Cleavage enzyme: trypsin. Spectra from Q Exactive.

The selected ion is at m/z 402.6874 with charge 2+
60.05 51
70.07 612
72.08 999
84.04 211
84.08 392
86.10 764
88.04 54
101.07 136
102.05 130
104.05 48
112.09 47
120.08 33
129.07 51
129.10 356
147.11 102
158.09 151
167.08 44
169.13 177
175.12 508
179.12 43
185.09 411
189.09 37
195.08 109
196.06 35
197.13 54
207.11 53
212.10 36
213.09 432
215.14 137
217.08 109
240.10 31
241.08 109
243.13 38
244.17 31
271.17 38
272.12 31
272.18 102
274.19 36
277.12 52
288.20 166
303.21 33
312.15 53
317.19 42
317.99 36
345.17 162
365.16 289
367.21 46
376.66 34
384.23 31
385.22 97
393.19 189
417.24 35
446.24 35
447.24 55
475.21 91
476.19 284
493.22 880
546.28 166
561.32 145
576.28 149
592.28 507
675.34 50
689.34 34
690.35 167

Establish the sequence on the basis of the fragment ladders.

Taking the precursor at m/z 402.6874 with its charge of 2+, we get a neutral mass of 803.360 Da.

y ladder, starting at 19.018 for water plus a proton, read from the C-terminus:
y1 175.12: +156.10 = R
y 365.16: +190.04 = a gap that this step does not resolve
y 493.22: +128.06 = Q
y 592.28: +99.06 = V
y 689.34: +97.06 = P
Intact peptide (MH+) less the final y ion: 115.03 = D

b series from the N-terminal end, starting value H+ (1.007):
b2 213.09: +212.08 = perhaps D + P (order unknown)
b3 312.15: +99.06 = V

Result: DPVQ[190.04]R, incomplete where a mass is shown.

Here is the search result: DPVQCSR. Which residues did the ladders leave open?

Gap 190.04 -> CS (190.041)
Peptide mass: 803.360 Da (calculated).

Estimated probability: 0.98
Peaks accounted for:
mz,ion
72.08,Imm-V
493.22,y4
70.07,Imm-P
175.12,y1
592.28,y5
213.09,b2
185.09,a2
365.16,y3
476.19,y4-NH3
84.04,Imm-Q-NH3
169.13,internal-PV-CO
345.17,y6++
158.09,y1-NH3
101.07,Imm-Q
195.08,b2-H2O
475.21,y4-H2O
88.04,a1
197.13,internal-PV
312.15,b3
60.05,Imm-S
112.09,Imm-R-NH3
689.34,y6